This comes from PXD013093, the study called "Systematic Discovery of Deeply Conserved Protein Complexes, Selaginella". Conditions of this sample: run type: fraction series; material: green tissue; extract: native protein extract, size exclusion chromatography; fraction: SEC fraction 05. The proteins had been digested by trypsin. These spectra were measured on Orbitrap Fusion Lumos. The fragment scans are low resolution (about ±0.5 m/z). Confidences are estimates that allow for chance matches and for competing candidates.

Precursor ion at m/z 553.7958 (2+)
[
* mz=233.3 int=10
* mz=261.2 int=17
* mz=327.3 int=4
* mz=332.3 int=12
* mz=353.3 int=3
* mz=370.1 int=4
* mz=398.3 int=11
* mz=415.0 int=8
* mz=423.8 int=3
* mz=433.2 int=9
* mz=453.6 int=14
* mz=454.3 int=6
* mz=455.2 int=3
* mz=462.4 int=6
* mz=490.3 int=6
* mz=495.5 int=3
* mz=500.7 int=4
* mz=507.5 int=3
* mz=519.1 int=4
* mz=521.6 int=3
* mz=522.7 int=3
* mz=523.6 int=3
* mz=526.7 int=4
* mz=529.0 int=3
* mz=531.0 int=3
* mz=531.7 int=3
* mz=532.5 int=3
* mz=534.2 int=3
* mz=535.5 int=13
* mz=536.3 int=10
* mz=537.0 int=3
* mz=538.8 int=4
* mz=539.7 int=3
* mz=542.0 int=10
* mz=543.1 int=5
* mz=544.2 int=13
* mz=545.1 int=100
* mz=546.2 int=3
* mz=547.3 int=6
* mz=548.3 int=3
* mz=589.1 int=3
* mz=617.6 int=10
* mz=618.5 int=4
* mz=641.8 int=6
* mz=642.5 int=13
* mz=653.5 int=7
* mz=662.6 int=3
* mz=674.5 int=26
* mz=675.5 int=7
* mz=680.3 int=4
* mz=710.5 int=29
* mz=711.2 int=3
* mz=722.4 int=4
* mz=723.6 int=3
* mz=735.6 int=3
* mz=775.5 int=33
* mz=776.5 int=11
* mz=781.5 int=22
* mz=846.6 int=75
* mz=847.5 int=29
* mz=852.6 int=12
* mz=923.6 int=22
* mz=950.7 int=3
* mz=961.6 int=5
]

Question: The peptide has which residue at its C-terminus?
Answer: That is lysine (K).

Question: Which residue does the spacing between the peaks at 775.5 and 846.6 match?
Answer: The gap comes to 71.1. The residue that fits is alanine (A), residue mass 71.0.

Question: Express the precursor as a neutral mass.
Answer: Result 1105.577 Da; calc: (m/z − 1.00728) × 2.

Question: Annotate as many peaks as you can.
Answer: 233.3 = a2, 261.2 = b2, 332.3 = y3 or b3, 433.2 = b4, 462.4 = a5, 490.3 = b5, 545.1 = parent-H2O^2, 617.6 = y6, 618.5 = y6 iso1, 674.5 = y7, 675.5 = y7 iso1, 775.5 = y8, 776.5 = y8 iso1, 846.6 = y9, 847.5 = y9 iso1

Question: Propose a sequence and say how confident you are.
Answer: FLATGGDINAK (firm, 99%)

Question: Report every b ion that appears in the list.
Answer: b2, b4 and b5.